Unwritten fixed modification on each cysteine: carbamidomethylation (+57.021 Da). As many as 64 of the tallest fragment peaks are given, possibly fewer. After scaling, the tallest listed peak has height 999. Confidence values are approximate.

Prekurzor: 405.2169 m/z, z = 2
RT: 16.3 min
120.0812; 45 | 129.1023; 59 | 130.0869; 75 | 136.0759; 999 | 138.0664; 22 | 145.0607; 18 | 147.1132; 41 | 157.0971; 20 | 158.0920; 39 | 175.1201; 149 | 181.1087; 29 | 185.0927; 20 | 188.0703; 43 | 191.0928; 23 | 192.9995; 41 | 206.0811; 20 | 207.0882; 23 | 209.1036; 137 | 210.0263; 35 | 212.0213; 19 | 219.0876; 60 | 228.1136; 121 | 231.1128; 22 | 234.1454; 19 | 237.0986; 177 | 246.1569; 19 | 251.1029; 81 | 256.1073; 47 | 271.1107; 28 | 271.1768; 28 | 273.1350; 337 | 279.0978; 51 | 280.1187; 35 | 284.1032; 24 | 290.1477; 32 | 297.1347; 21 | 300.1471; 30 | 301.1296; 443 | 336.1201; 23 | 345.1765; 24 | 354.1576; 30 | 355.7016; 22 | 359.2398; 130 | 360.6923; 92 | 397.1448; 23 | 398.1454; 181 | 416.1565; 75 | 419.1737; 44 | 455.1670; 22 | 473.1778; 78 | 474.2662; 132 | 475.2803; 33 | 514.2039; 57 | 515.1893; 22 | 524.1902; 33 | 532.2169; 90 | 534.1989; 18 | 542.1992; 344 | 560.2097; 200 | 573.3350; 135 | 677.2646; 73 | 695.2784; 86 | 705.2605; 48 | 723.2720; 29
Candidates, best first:
* [+27.9949]-AHVDALR (confidence 0.85)
* none of these (confidence 0.15)
Modified residues: formylation on the N-terminus | Formula: C34H56N12O11 | Calculated mass: 808.4192 Da | Precursor mass error: +0.1 ppm | Source protein: Apolipoprotein A-I (APOA1, P02647) | Position in protein: 178-184 | Taxon: Homo sapiens | Residues the ladder does not order: A5-L6
Fragment matches:
120.0812; 45 ? | 129.1023; 59 ? | 130.0869; 75 ? | 136.0759; 999 ? | 138.0664; 22 ? | 145.0607; 18 ? | 147.1132; 41 ? | 157.0971; 20 ? | 158.0920; 39 y1-NH3 | 175.1201; 149 y1 | 181.1087; 29 ? | 185.0927; 20 ? | 188.0703; 43 ? | 191.0928; 23 ? | 192.9995; 41 ? | 206.0811; 20 ? | 207.0882; 23 ? | 209.1036; 137 a2 | 210.0263; 35 ? | 212.0213; 19 ? | 219.0876; 60 b2-H2O | 228.1136; 121 ? | 231.1128; 22 ? | 234.1454; 19 ? | 237.0986; 177 b2 | 246.1569; 19 ? | 251.1029; 81 ? | 256.1073; 47 ? | 271.1107; 28 ? | 271.1768; 28 y2-NH3 | 273.1350; 337 ? | 279.0978; 51 ? | 280.1187; 35 ? | 284.1032; 24 ? | 290.1477; 32 ? | 297.1347; 21 ? | 300.1471; 30 ? | 301.1296; 443 ? | 336.1201; 23 ? | 345.1765; 24 ? | 354.1576; 30 ? | 355.7016; 22 y6(2+) | 359.2398; 130 y3 | 360.6923; 92 ? | 397.1448; 23 ? | 398.1454; 181 ? | 416.1565; 75 ? | 419.1737; 44 ? | 455.1670; 22 ? | 473.1778; 78 ? | 474.2662; 132 y4 | 475.2803; 33 ? | 514.2039; 57 ? | 515.1893; 22 ? | 524.1902; 33 ? | 532.2169; 90 ? | 534.1989; 18 ? | 542.1992; 344 ? | 560.2097; 200 ? | 573.3350; 135 y5 | 677.2646; 73 ? | 695.2784; 86 ? | 705.2605; 48 ? | 723.2720; 29 ?

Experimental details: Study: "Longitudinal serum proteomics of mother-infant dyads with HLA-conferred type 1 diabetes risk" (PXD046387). The sample was prepared from Homo sapiens. Serum diluted in 8 M urea, reduced (DTT), alkylated (IAA), trypsin digested, SepPak desalted; 500 ng on EASY-nLC 1200 with 40 cm C18 column, Q Exactive HF, data-dependent top-15 HCD. The sample: material: serum; clinical group: HLA-conferred type 1 diabetes risk. The protease here was trypsin. These are HCD spectra acquired on Q Exactive HF.